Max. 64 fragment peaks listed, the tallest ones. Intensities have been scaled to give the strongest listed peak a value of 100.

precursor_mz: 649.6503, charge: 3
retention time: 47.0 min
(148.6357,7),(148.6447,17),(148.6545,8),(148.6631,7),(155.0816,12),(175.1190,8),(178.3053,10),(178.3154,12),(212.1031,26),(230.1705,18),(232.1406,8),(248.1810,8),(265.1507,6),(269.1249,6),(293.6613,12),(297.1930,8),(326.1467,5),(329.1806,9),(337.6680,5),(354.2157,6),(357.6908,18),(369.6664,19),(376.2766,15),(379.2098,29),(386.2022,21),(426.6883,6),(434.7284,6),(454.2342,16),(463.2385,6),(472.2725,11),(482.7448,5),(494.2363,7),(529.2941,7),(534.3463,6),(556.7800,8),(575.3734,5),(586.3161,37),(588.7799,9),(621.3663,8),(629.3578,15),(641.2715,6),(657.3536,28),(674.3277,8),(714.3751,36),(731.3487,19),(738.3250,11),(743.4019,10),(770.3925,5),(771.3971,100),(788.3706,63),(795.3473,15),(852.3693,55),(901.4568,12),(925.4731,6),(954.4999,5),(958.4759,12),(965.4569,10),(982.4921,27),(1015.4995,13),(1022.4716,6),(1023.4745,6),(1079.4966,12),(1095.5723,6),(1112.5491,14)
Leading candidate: [+229.1629]-GGQGGAGGPGGLGGPM[+15.9949]DFGR [secure]
Mods: a TMT 6/10/11-plex tag on the N-terminus and oxidation on M16
Chemical formula: C78[13C]4H128N25[15N]O27S
Monoisotopic mass: 1945.9267 Da
Precursor error: +1.2 ppm
Share of listed intensity explained: 76%
Measured neutral mass: 1945.929 Da
Peaks accounted for: {"y1": 175.12, "y2": 232.14, "y3": 379.21, "y4": 494.24, "y5": 641.27, "y6": 738.33, "y6²⁺": 369.67, "y7": 795.35, "y8": 852.37, "y8²⁺": 426.69, "y9": 965.46, "y10": 1022.47, "y11": 1079.50, "y12²⁺": 588.78, "b3": 472.27, "b4": 529.29, "b5": 586.32, "b6": 657.35, "b7": 714.38, "b8": 771.40, "b10": 925.47, "b11": 982.49, "b12": 1095.57, "y6-CH4SO": 674.33, "y6-CH4SO²⁺": 337.67, "y7-CH4SO": 731.35, "y8-CH4SO": 788.37, "y9-CH4SO": 901.46, "y10-CH4SO": 958.48, "y11-CH4SO": 1015.50, "y12-CH4SO": 1112.55, "y12-CH4SO²⁺": 556.78, "a6": 629.36, "a8": 743.40, "a11": 954.50, "internal GP": 155.08, "internal GGP": 212.10, "internal GGPG": 269.12, "cleaved tag": 230.17, "y10 iso1": 1023.47}

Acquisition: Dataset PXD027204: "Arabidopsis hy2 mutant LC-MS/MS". The biological source of the sample is Arabidopsis thaliana. Peptides were generated by digestion with trypsin. Acquisition: HCD on Orbitrap Fusion Lumos.